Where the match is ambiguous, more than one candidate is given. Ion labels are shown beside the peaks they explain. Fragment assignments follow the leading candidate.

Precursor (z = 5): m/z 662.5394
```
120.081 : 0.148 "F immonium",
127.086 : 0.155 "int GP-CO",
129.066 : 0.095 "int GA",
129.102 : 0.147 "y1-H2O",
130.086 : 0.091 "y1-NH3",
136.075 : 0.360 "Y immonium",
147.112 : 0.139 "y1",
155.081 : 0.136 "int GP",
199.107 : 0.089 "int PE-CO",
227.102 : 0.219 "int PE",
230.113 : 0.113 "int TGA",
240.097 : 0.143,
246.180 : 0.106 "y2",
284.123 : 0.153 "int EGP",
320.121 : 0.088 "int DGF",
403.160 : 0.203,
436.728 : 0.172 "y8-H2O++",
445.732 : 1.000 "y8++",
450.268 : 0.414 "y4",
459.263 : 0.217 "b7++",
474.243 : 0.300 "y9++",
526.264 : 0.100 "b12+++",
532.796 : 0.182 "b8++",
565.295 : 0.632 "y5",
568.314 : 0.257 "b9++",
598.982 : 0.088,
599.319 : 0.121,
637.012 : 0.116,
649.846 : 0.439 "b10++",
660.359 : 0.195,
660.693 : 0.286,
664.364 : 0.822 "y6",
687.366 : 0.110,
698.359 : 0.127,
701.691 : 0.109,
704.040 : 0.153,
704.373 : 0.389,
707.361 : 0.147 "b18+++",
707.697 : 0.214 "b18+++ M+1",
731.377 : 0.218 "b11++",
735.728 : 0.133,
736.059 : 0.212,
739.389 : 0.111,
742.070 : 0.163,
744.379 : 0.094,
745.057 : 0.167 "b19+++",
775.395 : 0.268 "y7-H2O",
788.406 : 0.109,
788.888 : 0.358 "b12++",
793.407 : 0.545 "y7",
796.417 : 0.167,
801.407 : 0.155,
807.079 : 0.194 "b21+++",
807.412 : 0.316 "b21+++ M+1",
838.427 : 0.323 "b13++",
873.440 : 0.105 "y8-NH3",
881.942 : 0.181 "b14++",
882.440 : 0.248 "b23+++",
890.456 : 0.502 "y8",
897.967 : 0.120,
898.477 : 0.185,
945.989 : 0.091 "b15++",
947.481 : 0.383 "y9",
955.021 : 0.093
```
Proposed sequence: KRDFEKIFAYYDVSKTGALEGPEVDGFVK
Confidence: 0.99
Precursor error: -4.8 ppm
Intensity explained: 75%
Protein: Secretagogin (SCGN, O76038)
Location: 199-227
Precursor neutral mass: 3307.661 Da

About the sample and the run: This one is from Homo sapiens. Proteolytic enzyme: trypsin. Fragmentation = HCD.